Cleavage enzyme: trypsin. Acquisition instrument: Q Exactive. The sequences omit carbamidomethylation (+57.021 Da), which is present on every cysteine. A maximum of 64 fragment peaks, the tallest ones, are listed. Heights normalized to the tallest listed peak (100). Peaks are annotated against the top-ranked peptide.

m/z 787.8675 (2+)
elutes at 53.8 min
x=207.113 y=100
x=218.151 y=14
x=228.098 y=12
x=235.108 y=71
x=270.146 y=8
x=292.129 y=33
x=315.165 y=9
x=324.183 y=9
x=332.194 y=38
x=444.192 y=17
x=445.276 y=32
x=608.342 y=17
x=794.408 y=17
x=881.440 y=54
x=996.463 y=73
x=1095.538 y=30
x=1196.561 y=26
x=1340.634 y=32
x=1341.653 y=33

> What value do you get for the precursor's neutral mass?
Result 1573.720 Da; calc: (m/z − 1.00728) × 2.

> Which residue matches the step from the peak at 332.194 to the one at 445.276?
That is a gap of 113.082, so it matches leucine or isoleucine (L/I) (residue mass 113.084).

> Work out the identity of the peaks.
207.113 [a2] | 218.151 [y2] | 235.108 [b2] | 292.129 [b3] | 315.165 [y3-17] | 332.194 [y3] | 445.276 [y4] | 608.342 [y5] | 794.408 [y7] | 881.440 [y8] | 996.463 [y9] | 1095.538 [y10] | 1340.634 [y13]

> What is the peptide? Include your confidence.
YAGSTVDSGEYLNAK [high]